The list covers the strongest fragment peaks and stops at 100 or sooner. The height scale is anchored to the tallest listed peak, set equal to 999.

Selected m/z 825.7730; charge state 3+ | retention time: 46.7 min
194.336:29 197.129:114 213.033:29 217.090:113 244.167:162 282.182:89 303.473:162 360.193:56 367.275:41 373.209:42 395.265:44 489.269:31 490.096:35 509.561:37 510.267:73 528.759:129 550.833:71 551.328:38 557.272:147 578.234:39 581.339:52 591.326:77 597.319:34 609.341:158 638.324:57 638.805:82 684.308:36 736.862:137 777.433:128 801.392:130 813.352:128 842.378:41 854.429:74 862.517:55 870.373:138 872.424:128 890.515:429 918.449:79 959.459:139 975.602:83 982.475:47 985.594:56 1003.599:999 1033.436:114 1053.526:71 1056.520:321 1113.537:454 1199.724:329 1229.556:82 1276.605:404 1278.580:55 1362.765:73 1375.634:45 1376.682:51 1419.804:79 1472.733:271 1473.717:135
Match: IGSITHPALIPVYGPSAYQHEPK - near certain
Mods: none | Intensity explained: 78% | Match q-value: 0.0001
Ions assigned: y2+ (244.167), y3+ (373.209), y4+ (510.267), y5+ (638.324), y6+ (801.392), y7+ (872.424), y8+ (959.459), y9+ (1056.520), y9++ (528.759), y10+ (1113.537), y10++ (557.272), y11+ (1276.605), y11++ (638.805), y13+ (1472.733), y13++ (736.862), b6+ (609.341), b8+ (777.433), b9+ (890.515), b10+ (1003.599), b11++ (550.833), b12+ (1199.724), b13+ (1362.765), b14+ (1419.804), y7-H2O+ (854.429), b6-H2O+ (591.326), b10-H2O+ (985.594), a6+ (581.339), a9+ (862.517), a10+ (975.602), internal PV (197.129), internal PAL (282.182), internal PVY (360.193), internal PALI (395.265), internal PSAYQH (684.308)

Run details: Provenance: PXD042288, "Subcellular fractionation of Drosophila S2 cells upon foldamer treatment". The sample originates from Drosophila melanogaster. Conditions of this sample: material: cultured cells; medium: Schneider's Drosophila medium; time: 48 h. Protease for the digest: trypsin. Instrument: Q Exactive HF; fragmentation: HCD.